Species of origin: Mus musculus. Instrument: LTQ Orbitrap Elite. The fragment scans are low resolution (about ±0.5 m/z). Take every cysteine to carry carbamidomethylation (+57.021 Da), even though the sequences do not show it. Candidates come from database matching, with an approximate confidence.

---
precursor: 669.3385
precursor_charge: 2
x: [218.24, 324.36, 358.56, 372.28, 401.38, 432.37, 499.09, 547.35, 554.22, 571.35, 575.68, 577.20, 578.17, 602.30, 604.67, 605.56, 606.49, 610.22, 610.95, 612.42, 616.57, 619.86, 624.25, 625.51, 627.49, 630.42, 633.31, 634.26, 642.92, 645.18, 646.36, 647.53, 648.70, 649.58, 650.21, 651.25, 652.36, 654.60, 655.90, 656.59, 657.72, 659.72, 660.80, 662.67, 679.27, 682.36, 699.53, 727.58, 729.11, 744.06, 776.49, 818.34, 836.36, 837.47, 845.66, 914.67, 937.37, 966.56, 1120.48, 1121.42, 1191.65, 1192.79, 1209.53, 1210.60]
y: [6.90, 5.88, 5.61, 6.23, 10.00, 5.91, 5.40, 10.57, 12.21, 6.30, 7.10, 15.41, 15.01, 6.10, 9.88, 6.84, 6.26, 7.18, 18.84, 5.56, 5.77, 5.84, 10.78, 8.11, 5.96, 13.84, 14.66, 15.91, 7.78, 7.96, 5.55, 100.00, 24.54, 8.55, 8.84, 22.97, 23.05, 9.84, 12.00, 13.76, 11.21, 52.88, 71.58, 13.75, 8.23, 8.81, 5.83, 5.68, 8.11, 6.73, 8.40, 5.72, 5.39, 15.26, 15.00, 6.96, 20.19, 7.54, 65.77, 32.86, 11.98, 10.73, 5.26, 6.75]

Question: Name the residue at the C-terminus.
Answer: Lysine, symbol K.

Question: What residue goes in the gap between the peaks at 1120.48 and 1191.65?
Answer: The interval measures 71.17 and matches alanine (A), residue mass 71.04.

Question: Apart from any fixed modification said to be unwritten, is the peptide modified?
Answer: No reportable modification.

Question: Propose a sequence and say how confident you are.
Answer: LMRPLAYCDAK
Reliability: confident

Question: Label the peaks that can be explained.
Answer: y2 218.24, b3 401.38, y9++ 547.35, b6 682.36, b7 845.66, y8 937.37, b9 1120.48, b9 iso1 1121.42, b10 1191.65, b10 iso1 1192.79

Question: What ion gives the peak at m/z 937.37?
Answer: The signal at m/z 937.37 corresponds to y8, namely the last 8 residues (PLAYCDAK), charge 1+.

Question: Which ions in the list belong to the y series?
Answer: y2, y8 and y9.

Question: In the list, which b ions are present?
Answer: b3, b6, b7, b9 and b10.